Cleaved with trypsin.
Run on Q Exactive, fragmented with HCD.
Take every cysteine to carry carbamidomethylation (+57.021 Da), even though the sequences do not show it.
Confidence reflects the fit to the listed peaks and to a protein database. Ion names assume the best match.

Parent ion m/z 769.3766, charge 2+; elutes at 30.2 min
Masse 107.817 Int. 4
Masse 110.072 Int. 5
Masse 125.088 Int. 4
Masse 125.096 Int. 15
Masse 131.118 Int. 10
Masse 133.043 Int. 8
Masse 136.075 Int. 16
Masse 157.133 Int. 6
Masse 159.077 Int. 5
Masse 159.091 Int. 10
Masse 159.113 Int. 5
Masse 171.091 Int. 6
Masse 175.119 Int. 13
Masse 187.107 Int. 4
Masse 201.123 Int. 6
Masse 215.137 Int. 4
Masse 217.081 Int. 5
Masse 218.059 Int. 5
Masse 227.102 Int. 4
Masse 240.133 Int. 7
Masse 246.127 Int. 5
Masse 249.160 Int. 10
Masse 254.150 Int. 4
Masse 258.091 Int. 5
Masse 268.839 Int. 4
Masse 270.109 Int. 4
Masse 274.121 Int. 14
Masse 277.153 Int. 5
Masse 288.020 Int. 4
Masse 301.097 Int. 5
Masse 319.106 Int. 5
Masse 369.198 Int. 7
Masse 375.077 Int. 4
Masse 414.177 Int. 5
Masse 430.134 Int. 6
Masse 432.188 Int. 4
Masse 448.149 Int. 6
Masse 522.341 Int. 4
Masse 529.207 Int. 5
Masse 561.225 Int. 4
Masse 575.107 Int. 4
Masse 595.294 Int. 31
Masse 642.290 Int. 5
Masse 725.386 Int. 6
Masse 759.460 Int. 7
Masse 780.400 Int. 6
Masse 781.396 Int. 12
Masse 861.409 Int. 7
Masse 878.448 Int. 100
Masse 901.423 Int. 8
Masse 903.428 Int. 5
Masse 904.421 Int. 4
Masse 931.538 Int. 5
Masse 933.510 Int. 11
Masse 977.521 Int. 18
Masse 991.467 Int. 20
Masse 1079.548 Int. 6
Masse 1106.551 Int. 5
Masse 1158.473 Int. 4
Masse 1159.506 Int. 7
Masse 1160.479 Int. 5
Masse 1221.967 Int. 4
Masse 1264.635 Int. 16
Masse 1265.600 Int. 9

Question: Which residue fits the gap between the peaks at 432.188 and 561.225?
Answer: Gap of 129.037 observed, consistent with residue mass 129.043 for glutamate (E).

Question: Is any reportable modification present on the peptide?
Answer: No reportable modification.

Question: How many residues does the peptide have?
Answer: 14 residues.

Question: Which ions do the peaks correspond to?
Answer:
immonium H	110.072
immonium C(cam)	133.043
internal GT	159.077
internal SV-CO	159.113
y(1)	175.119
internal SV	187.107
internal CG	218.059
internal PE	227.102
a(2)	246.127
b(2)	274.121
internal CGT-H2O	301.097
internal CGT	319.106
y(3)	369.198
b(4)-H2O	414.177
b(4)	432.188
internal CGTE	448.149
b(5)	561.225
y(5)	595.294
b(6)-H2O	642.290
y(7)	781.396
y(8)-NH3	861.409
y(8)	878.448
y(9)	977.521
y(10)	1106.551
y(12)	1264.635

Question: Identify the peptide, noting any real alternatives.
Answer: LCGTEVPSVPEHGR
Confidence: 99%

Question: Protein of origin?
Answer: Alpha-2-macroglobulin (A2M, P01023), residues 882 to 895.

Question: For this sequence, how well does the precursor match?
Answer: Against the calculated m/z of 769.3750, the error is +2.1 ppm.

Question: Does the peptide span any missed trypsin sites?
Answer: It has none.

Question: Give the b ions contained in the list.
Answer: b2, b4 and b5.